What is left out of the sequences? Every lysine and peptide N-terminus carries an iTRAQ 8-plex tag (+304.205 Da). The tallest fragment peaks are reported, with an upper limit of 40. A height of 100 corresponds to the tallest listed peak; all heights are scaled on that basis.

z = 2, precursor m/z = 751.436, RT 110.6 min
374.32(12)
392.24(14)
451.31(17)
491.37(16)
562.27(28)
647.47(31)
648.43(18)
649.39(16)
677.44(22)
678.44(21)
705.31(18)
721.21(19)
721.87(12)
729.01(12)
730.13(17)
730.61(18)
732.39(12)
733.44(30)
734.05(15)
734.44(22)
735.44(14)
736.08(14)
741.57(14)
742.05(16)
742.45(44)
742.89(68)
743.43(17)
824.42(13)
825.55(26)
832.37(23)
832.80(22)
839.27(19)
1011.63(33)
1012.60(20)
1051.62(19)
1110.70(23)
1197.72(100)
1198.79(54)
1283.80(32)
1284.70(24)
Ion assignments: 451.31 = y1 +K; 678.44 = y3 +NL; 825.55 = y4 +F; 1011.63 = y5 +W; 1110.70 = y6 +V; 392.24 = b1 +S; 491.37 = b2 +V; 677.44 = b3 +W; 824.42 = b4 +F; 1051.62 = b6 +NL; 742.89 = p-18^2; 1012.60 = y5 iso1
Possible sequences:
1) SVWFNLK (0.98)
Mods: only the fixed ones; Chemical formula: C58[13C]14H112N16[15N]2O16; Monoisotopic mass: 1500.8914 Da; Share of listed intensity explained: 30%; Backbone bonds with an ion: 5 of 6; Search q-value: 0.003; Precursor neutral mass: 1500.857 Da

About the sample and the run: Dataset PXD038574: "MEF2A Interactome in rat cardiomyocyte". Material from Rattus norvegicus was analysed. Anti-Flag magnetic bead IP, acidic elution, trypsin digestion, iTRAQ 6-plex labelling, pooled, C18 desalting and high-pH reversed-phase fractionation; nano-LC C18 on Orbitrap Fusion with SPS-MS3 quantification. Enzyme used for proteolysis: trypsin. Which instrument and fragmentation? Orbitrap Fusion and CID. MS2 resolution: low (0.5 m/z tolerance).